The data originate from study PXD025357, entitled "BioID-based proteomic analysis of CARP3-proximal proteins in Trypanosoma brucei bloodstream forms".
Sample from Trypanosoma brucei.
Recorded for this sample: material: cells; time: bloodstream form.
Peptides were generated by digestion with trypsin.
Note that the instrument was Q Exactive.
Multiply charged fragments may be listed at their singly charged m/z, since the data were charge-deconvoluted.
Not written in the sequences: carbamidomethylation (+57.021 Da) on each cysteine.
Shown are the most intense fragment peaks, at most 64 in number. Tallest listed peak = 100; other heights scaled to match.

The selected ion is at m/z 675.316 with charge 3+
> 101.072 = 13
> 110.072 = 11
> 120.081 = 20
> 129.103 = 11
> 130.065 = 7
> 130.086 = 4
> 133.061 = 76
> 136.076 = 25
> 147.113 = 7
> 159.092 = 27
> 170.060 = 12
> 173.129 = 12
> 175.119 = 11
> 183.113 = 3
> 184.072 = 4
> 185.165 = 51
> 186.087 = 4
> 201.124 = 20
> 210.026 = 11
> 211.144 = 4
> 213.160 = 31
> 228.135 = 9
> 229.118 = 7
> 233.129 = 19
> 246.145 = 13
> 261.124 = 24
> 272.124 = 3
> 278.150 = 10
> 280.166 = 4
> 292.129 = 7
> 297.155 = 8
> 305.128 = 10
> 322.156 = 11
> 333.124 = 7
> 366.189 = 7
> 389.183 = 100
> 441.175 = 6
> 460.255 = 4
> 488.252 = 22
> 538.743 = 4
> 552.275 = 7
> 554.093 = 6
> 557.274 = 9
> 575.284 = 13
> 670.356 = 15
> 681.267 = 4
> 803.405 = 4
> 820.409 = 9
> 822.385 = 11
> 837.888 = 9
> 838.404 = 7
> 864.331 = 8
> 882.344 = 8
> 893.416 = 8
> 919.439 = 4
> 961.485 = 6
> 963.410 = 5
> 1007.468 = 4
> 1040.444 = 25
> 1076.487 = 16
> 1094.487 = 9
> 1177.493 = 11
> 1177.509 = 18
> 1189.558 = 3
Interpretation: WYGVDILHGGVCDTFER
Match confidence: good
Chemical formula: C91H130N24O27S | Monoisotopic mass: 2022.9258 Da | Matched intensity: 20% | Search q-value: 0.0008 | From protein: T-complex protein 1 subunit eta (Tb09.211.2570, Q38DP9) | Residues: 475-491 | Precursor neutral mass: 2022.926 Da | Order not fixed by the main ion series: G3-L7, G9-D13, T14-E16
Assignments: 110.072 is Imm-H, 120.081 is Imm-F, 136.076 is Imm-Y, 159.092 is Imm-W, 175.119 is y(1), 322.156 is a(2), 552.275 is y(4), 837.888 is y(15)^2, 919.439 is y(16)^2, 1040.444 is y(9), 1177.509 is y(10)